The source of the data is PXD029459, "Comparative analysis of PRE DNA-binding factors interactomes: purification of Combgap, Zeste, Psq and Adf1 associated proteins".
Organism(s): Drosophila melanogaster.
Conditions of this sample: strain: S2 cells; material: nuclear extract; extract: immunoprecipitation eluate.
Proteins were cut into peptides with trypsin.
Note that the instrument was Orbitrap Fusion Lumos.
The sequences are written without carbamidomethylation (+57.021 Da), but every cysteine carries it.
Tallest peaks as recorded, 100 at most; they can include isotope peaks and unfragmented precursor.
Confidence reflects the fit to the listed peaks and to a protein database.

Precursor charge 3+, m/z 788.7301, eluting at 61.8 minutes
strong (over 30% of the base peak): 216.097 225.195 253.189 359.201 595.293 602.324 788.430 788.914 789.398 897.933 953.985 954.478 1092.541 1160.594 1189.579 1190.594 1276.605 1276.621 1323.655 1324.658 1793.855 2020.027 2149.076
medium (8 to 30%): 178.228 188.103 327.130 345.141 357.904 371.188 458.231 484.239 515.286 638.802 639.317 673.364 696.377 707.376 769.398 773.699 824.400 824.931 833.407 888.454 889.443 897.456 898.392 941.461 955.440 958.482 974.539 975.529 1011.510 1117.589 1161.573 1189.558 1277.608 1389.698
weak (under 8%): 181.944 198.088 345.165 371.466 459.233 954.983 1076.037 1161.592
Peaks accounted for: y(4) at 484.239; y(6) at 696.377; y(10) at 1092.541; y(11) at 1189.579; y(11)^2 at 595.293; y(12) at 1276.621; y(12)^2 at 638.802; y(13) at 1389.698; y(16) at 1793.855; y(16)^2 at 897.456; y(17)^2 at 953.985; y(18) at 2020.027; y(19) at 2149.076; b(2) at 216.097; b(3) at 345.141; b(4) at 458.231; y(15)-NH3^2 at 824.400; b(2)-H2O at 198.088; b(3)-H2O at 327.130; a(2) at 188.103; int LEQ at 371.188; b(4) isotope at 459.233
Call: NTELLEQFISPHSGDVLSYSK (90%)
Chemical formula: C105H162N26O36 | Bond coverage: 10 of 20 | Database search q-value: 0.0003 | From protein: Small ribosomal subunit protein mS40 (mRpS18B, Q9VIN9) | Stretches of unproven order: N1-T2, E6-F8, H12-D15, V16-L17, S18-K21